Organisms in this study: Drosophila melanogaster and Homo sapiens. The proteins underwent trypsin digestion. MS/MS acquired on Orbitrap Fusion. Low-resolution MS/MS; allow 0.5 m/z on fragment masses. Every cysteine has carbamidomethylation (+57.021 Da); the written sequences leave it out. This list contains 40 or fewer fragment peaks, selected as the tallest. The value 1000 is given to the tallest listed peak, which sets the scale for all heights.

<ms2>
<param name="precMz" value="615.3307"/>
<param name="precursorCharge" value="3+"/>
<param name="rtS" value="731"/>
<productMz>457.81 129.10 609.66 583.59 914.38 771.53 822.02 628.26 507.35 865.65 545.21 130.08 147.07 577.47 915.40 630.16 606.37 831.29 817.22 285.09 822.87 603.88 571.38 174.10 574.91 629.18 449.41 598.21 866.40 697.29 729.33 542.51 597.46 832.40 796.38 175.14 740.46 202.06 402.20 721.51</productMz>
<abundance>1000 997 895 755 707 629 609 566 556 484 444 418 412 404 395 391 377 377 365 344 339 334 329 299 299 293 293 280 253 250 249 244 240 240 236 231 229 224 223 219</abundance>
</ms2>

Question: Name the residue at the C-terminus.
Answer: Lysine, K.

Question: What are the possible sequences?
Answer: NSTTGKLEVPNKEEVAK
ID confidence: 0.99
Alternatives: n/a

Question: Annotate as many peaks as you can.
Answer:
ion	m/z
y1	147.07
a2	174.10
b2	202.06
y8²⁺	457.81
y9²⁺	507.35
b11²⁺	571.38
y16³⁺	577.47
y11²⁺	628.26
y14²⁺	771.53
y7	817.22
y15²⁺	822.02
b8	831.29
b8 13C	832.40
y16²⁺	865.65
y8	914.38
y8 13C	915.40